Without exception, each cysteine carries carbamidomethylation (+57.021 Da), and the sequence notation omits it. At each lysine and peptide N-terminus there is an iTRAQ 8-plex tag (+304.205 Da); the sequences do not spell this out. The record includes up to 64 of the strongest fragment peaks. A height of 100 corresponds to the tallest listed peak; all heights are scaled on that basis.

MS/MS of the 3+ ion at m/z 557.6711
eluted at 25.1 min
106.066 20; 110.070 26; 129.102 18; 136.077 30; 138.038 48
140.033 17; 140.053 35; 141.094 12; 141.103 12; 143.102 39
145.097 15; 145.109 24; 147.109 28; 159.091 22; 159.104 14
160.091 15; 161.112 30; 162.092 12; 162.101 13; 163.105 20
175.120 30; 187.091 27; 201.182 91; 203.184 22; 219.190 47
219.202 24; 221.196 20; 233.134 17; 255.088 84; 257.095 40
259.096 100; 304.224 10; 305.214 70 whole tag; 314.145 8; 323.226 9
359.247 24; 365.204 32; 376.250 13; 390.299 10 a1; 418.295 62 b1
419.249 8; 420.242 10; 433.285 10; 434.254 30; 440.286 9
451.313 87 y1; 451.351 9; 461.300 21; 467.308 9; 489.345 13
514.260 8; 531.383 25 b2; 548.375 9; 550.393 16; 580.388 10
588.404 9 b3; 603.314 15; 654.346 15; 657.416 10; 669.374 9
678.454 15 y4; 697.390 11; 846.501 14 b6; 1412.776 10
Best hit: LIGGSNFGGLK
Estimated probability: 0.90
Close rivals: none in contention
Mods: only the fixed ones
Chemical formula: C62[13C]14H127N19[15N]2O20
Monoisotopic mass: 1669.9977 Da
Matched intensity: 19%
Bond coverage: 6 of 10
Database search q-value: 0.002

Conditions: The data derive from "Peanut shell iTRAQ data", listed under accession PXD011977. The sample analysed here came from Arachis hypogaea. The sample: run type: fraction series; material: shell; extract: high-pH reversed-phase peptide fraction; itraq channels: mixed treatment conditions. The protein sample was treated with trypsin for digestion. The measurements were made on TripleTOF 5600.